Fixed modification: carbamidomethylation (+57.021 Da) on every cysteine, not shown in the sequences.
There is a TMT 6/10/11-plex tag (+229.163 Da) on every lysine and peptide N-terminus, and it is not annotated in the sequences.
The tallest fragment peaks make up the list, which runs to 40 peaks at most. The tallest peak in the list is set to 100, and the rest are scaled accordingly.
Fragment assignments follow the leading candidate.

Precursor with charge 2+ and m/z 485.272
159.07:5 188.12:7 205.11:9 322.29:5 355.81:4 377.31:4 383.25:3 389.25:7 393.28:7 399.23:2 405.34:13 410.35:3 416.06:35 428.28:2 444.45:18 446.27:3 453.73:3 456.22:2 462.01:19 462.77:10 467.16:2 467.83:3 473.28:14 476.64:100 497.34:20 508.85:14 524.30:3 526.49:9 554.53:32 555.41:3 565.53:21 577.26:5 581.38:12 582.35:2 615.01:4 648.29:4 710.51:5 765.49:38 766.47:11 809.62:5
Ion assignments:
  205.11 y1
  416.06 y3
  473.28 y4
  497.34 b3
  554.53 b4
  765.49 b6
  188.12 y1-NH3
  399.23 y3-NH3
  456.22 y4-NH3
  476.64 precursor-H2O(2+)
  159.07 immonium W
  555.41 b4+i
  766.47 b6+i
Matches:
1. GPLGPNW	0.85
Mods: only the fixed ones
Formula: C43[13C]4H69N10[15N]O11
Calculated mass: 968.5283 Da
Share of listed intensity explained: 59%
Cleavages seen: 3 of 6
Neutral mass: 968.529 Da
Order not fixed by the main ion series: G1-L3, P5-N6

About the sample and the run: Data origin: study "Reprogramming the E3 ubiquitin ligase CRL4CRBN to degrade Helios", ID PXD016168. Species of origin: Homo sapiens. Sample conditions: run type: fraction series; strain: Jurkat; material: cells; health: T-cell acute lymphoblastic leukemia cell line; time: 4 hours; tmt channels: vehicle (DMSO) x3, ALV1 1 µM, ALV2 1 µM; fraction: 17. Digestion of the proteins employed trypsin. Spectra were acquired by CID fragmentation; the instrument was Orbitrap Fusion Lumos. MS2 resolution: low (0.5 m/z tolerance).